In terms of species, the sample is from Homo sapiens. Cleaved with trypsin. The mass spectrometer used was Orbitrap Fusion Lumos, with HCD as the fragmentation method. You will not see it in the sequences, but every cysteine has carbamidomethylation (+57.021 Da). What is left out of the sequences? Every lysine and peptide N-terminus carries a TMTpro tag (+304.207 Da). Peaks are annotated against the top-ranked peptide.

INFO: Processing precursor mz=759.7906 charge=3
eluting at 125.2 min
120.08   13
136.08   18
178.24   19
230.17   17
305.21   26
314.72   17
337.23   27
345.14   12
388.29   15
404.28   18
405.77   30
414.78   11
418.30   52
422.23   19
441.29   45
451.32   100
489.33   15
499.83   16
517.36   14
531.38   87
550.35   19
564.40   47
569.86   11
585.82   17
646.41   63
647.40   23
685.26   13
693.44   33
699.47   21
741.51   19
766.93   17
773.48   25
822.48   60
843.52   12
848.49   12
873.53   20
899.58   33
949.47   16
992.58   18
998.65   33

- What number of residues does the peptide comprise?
  It has 16 residues.

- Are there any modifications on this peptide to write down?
  Negative.

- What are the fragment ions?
  451.32,y1
564.40,y2
693.44,y3
822.48,y4
992.58,y6
418.30,b1
531.38,b2
741.51,b4
899.58,b6
998.65,b7
345.14,TGEG internal
305.21,tag ion

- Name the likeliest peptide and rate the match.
  IIPISAVTGEGIEELK
Probability correct: 99%

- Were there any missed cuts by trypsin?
  It has none.

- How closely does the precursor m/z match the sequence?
  The calculated m/z is 759.7902, so the error is +0.5 ppm.